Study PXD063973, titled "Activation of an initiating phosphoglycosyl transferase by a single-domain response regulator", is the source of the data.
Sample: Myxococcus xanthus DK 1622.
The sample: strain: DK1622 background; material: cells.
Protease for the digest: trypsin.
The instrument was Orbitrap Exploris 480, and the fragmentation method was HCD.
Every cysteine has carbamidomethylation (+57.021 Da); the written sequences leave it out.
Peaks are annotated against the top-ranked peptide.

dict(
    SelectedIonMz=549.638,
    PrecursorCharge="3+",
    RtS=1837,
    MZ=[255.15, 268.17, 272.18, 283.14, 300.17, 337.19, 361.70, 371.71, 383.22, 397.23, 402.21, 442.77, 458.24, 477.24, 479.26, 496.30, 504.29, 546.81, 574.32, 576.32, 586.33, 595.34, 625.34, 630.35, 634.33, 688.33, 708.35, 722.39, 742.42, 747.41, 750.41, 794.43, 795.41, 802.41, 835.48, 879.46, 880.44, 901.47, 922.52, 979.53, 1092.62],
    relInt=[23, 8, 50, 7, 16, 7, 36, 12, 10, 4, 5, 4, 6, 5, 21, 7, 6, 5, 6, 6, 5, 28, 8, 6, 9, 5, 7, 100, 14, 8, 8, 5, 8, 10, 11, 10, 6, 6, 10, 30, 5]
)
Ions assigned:
internal-PLG: 268.17
a2: 272.18
b2: 300.17
y6(2+): 361.70
y3: 383.22
b4: 458.24
internal-PEIH: 477.24
y4: 496.30
y10(2+): 546.81
y11-H2O(2+): 586.33
y11(2+): 595.34
y5: 625.34
y12-NH3(2+): 630.35
y6: 722.39
b8-H2O: 794.43
y7: 835.48
y8: 922.52
y9: 979.53
y10: 1092.62
Interpretation: WLASPLGSLPEIHAR, 99%
Chemical formula: C76H119N21O20
Calculated mass: 1645.8940 Da
Protein: DNA mismatch repair protein MutS (mutS, Q1D5J6)
Organism: Myxococcus xanthus
Neutral mass: 1645.892 Da
Order not fixed by the main ion series: W1-L2, A3-S4, H13-R15